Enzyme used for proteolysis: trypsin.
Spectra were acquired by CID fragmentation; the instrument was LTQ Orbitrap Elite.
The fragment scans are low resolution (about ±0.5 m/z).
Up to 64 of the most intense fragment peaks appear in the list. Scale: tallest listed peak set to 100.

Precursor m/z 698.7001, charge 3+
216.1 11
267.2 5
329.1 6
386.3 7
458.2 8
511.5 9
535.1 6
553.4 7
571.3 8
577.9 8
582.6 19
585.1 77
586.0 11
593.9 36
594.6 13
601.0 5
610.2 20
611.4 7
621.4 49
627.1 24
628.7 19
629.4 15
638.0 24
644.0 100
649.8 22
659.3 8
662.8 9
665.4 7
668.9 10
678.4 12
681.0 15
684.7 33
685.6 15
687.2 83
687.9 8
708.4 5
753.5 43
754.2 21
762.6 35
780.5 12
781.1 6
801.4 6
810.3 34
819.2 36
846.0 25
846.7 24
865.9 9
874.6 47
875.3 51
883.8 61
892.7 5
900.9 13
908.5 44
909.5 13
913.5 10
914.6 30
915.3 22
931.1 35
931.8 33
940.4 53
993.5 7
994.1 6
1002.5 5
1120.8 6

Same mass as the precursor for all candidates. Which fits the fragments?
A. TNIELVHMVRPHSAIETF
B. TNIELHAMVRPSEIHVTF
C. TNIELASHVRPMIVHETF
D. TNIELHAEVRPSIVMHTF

TNIELHAEVRPSIVMHTF, option D. Ion matches (b and y): 11 for A, 11 for B, 12 for C and 18 for D.

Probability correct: 99%
Peak identities:
m/z 267.2: y2
m/z 593.9: y10++
m/z 762.6: y13++
m/z 819.2: y14++
m/z 883.8: y15++
m/z 940.4: y16++
m/z 627.1: y16+++
m/z 216.1: b2
m/z 329.1: b3
m/z 458.2: b4
m/z 571.3: b5
m/z 708.4: b6
m/z 908.5: b8
m/z 582.6: b10++
m/z 780.5: b14++
m/z 846.0: b15++
m/z 914.6: b16++
m/z 610.2: b16+++
m/z 644.0: b17+++
m/z 386.3: y3-H2O
m/z 913.5: y8-H2O
m/z 553.4: b5-H2O
m/z 909.5: b8 isotope